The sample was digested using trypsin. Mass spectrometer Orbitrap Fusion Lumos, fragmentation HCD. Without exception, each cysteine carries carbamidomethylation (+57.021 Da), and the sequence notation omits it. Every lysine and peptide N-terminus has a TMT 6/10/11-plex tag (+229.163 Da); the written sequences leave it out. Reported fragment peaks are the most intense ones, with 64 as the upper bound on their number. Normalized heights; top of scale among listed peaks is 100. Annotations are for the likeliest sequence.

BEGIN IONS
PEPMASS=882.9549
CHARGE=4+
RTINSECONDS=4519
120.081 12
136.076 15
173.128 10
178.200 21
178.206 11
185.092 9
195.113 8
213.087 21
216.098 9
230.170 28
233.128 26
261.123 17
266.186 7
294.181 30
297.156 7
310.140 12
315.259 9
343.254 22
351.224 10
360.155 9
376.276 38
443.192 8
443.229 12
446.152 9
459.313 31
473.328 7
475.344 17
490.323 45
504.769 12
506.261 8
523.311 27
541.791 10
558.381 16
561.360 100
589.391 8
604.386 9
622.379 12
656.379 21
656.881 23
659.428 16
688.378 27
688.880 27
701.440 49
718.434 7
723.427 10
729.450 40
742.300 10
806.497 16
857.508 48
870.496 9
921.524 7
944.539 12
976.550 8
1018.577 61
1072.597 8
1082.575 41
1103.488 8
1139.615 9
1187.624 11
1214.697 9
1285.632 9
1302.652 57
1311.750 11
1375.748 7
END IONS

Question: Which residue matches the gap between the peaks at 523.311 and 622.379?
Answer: The spacing of 99.068 matches valine (V), whose residue mass is 99.068.

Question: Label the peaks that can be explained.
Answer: 120.081 (imm(F)); 136.076 (imm(Y)); 185.092 (internal DP-CO); 195.113 (internal PP); 213.087 (internal DP); 216.098 (internal QS); 230.170 (cleaved tag); 233.128 (internal PY-CO); 261.123 (internal PY); 294.181 (internal PPV); 297.156 (internal PAQ); 310.140 (internal DPP); 315.259 (a1); 343.254 (b1); 360.155 (internal PDF); 376.276 (y1); 446.152 (internal SQDD); 459.313 (y2-CH4SO); 490.323 (b2); 506.261 (internal PPVPD); 523.311 (y2); 541.791 (y7++); 558.381 (y3-CH4SO); 561.360 (b3); 622.379 (y3); 656.379 (y10-CH4SO++); 656.881 (y10-CH4SO++ isotope); 659.428 (y4-CH4SO); 688.378 (y10++); 688.880 (y10++ isotope); 723.427 (y4); 729.450 (b5); 806.497 (y5-CH4SO); 857.508 (b6); 870.496 (y5); 921.524 (y6-CH4SO); 944.539 (b7); 1018.577 (y7-CH4SO); 1072.597 (b8); 1082.575 (y7); 1187.624 (b9); 1214.697 (y9-CH4SO); 1285.632 (b10-NH3); 1302.652 (b10); 1311.750 (y10-CH4SO); 1375.748 (y10)

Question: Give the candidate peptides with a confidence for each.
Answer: LFAPAQSQDDPYLSIYDPPVPDFTVM[Oxidation]K (secure)